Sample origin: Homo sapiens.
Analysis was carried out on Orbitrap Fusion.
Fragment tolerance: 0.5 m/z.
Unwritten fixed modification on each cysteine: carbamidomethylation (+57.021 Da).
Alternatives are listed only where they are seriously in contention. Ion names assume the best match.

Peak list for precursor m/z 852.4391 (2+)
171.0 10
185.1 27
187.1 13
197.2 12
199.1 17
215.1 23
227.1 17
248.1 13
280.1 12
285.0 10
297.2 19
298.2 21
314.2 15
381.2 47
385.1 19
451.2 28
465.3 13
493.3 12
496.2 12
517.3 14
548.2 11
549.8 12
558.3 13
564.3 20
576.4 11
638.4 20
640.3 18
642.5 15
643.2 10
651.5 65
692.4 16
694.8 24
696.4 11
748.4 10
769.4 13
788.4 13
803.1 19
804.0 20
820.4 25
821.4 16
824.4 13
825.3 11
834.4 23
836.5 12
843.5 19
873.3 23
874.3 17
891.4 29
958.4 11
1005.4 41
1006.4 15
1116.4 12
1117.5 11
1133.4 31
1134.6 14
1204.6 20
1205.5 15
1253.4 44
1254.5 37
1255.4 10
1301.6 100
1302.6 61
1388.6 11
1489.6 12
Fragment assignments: y1 +R[Label:13C(6)15N(4)] at 185.1, y2 +E at 314.2, y3 +H at 451.2, y4 +L at 564.3, y5 +Q at 692.4, y6 +Q at 820.4, y7 +A at 891.4, y8 +N at 1005.4, y9 +Q at 1133.4, y10 +A at 1204.6, y11 +P at 1301.6, y11++ at 651.5, y12 +S at 1388.6, y12++ at 694.8, y13 +T at 1489.6, b2 +LT at 215.1, b12 at 1253.4, y9-NH3 at 1116.4, b2-H2O at 197.2, b3-H2O at 298.2, b4-H2O at 385.1, a2 at 187.1, parent-H2O++ at 843.5, y6 isotope at 821.4, y8 isotope at 1006.4, y9 isotope at 1134.6, y10 isotope at 1205.5, b12 isotope at 1254.5, y11 isotope at 1302.6
Candidates, best first:
* LTTSPAQNAQQLHER[Label:13C(6)15N(4)] - 99%
Precursor error: +0.6 ppm
Intensity explained: 60%
Cleavages seen: 13 of 14
Protein's organism: Homo sapiens
Order not fixed by the main ion series: L1-T2